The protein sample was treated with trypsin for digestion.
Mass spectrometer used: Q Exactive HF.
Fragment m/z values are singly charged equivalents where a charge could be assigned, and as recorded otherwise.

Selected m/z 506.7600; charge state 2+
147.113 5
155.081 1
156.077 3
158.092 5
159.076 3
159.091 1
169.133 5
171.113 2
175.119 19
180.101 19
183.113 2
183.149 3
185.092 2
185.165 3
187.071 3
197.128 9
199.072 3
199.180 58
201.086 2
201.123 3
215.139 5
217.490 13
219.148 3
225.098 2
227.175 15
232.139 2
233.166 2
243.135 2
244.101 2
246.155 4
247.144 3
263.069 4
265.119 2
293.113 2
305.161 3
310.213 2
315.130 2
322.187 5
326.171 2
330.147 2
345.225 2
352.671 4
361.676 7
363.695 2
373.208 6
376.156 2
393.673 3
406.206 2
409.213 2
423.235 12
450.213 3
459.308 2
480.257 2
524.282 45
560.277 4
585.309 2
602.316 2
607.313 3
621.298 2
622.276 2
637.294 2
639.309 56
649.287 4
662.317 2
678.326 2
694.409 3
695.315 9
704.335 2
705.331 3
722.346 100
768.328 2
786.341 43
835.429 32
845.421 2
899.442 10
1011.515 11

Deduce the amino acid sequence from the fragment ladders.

The precursor at m/z 506.7600 with charge 2+ has a neutral mass of 1011.505 Da.

Reading from the C-terminal end, the y series starts at water plus a proton (19.018):
y1 175.119: +156.101 = R
y2 322.187: +147.068 = F
y3 423.235: +101.048 = T
y4 524.282: +101.047 = T
y5 639.309: +115.027 = D
y6 786.341: +147.032 = M(+15.99)
Subtracting the last y ion from MH+: 226.17 = a gap consistent with L/I + L/I

Combined: [gap 226.17]M[Oxidation]DTTFR. These steps give only the mass of each gap.

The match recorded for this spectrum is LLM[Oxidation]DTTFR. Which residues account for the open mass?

226.17 Da is LL, whose residues add up to 226.168.
The whole peptide comes to 1011.506 Da, against 1011.505 measured.

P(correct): 0.99
Peak identities: 158.092 -> y1-17, 175.119 -> y1, 199.180 -> a2, 227.175 -> b2, 263.069 -> int(M[Oxidation]D), 305.161 -> y2-17, 310.213 -> b3-64, 322.187 -> y2, 361.676 -> y6-64^2, 393.673 -> y6^2, 406.206 -> y3-17, 423.235 -> y3, 450.213 -> y7^2, 524.282 -> y4, 621.298 -> y5-18, 622.276 -> y5-17, 639.309 -> y5, 722.346 -> y6-64, 768.328 -> y6-18, 786.341 -> y6, 835.429 -> y7-64